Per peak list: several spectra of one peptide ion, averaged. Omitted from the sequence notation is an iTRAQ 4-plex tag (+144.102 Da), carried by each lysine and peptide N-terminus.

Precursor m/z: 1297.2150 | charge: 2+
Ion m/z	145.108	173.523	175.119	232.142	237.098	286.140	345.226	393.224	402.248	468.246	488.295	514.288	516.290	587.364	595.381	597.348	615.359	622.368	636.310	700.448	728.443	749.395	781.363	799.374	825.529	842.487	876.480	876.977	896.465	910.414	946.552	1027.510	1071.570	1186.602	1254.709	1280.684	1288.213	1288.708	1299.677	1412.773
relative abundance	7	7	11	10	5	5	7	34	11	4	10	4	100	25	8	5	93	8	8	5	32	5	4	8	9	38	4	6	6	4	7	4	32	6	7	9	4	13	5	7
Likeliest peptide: SLGNVINPLEIIDKYGADAFR, 0.99
Modifications: only the fixed ones
Theoretical neutral mass: 2592.4155 Da
Share of listed intensity explained: 84%
Order taken from the database: P8-E10, G16-D18, A19-F20
Marked peaks: 145.108 [whole tag]; 175.119 [y1+]; 232.142 [b1+]; 345.226 [b2+]; 393.224 [y3+]; 402.248 [b3+]; 488.295 [a4+]; 516.290 [b4+]; 587.364 [a5+]; 597.348 [b5-H2O+]; 615.359 [b5+]; 636.310 [y6+]; 700.448 [a6+]; 728.443 [b6+]; 781.363 [y7-H2O+]; 799.374 [y7+]; 842.487 [b7+]; 876.480 [y14++]; 876.977 [y14++ 13C]; 1071.570 [y8+]; 1186.602 [y9+]; 1288.213 [parent-H2O++]; 1288.708 [parent-NH3++]; 1299.677 [y10+]; 1412.773 [y11+]

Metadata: Material from Plasmodium falciparum was analysed. The fragments were produced by HCD.